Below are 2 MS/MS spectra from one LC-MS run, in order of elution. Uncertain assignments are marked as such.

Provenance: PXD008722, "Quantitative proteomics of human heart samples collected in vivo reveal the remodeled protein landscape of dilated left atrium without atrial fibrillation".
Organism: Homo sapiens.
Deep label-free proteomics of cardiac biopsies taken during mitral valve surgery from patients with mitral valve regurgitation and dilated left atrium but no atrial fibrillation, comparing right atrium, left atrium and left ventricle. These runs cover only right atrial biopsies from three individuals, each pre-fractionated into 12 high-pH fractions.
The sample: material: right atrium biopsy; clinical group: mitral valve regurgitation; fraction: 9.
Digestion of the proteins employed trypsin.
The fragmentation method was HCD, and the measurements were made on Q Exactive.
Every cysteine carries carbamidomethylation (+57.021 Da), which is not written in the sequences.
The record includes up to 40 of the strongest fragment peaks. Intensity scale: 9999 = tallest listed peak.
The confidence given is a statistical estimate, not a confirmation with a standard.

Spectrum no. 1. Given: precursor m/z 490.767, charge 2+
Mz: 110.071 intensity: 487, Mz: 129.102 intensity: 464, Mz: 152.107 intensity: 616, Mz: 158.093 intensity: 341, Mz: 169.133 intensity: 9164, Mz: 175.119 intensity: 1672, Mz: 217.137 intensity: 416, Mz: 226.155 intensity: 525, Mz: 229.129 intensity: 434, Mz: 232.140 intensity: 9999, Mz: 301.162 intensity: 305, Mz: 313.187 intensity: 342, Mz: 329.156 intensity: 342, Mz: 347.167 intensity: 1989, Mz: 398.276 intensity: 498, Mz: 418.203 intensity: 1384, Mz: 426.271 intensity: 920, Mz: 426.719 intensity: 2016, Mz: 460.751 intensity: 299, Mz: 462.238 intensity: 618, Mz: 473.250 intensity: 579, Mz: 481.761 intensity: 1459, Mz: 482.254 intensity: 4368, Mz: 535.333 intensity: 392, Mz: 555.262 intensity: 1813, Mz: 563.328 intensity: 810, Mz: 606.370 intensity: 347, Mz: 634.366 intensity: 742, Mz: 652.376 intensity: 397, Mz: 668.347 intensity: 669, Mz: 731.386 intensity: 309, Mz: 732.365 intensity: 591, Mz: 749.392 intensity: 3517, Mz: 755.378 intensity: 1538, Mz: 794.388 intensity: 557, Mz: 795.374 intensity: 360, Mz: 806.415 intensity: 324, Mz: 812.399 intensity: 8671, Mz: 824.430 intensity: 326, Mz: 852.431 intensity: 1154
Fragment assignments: nothing assigned
Rank 1: no confident match

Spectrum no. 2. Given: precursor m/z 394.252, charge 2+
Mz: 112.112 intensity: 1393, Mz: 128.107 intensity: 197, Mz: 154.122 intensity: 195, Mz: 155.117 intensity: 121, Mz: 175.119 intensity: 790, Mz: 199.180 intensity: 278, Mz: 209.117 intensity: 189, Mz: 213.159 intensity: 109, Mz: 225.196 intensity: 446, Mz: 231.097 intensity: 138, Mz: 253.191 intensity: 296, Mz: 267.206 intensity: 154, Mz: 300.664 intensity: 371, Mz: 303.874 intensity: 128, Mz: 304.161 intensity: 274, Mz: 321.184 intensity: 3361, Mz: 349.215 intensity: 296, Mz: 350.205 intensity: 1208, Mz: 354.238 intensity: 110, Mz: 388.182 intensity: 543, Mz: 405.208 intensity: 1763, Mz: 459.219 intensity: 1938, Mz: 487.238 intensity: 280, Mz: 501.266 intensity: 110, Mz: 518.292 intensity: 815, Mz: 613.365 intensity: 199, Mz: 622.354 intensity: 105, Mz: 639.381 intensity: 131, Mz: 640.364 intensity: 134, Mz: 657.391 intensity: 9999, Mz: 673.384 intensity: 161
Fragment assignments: nothing assigned
Rank 1: not identified